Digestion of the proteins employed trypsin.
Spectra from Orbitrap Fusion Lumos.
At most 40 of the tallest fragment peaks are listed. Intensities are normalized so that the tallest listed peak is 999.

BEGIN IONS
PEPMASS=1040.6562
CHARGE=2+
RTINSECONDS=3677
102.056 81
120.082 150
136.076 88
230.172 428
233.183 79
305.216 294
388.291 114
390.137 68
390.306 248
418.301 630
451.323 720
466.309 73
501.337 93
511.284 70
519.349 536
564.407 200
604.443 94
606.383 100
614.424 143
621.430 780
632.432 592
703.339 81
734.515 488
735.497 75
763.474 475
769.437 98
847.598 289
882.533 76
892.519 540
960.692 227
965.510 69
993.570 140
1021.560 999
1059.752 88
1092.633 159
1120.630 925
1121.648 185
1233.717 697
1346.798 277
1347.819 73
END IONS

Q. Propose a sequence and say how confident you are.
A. [TMTpro]-LTLMEEVLLLGLK[TMTpro]
Match probability: 0.99
Next best: none

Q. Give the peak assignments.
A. 102.056: imm(E) | 305.216: whole tag | 390.137: int(MEE) | 390.306: a1 | 418.301: b1 | 451.323: y1 | 501.337: b2-H2O | 519.349: b2 | 564.407: y2 | 604.443: a3 | 614.424: b3-H2O | 621.430: y3 | 632.432: b3 | 734.515: y4 | 763.474: b4 | 847.598: y5 | 892.519: b5 | 960.692: y6 | 993.570: a6 | 1021.560: b6 | 1059.752: y7 | 1092.633: a7 | 1120.630: b7 | 1233.717: b8 | 1346.798: b9

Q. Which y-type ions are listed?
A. y1, y2, y3, y4, y5, y6 and y7.

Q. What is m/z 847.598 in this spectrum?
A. What appears at m/z 847.598 is y5, namely the last 5 residues (LLGLK), charge 1+.

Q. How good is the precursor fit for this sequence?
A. The error is +5.0 ppm, given a calculated m/z of 1040.6510.

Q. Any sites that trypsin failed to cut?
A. No, none.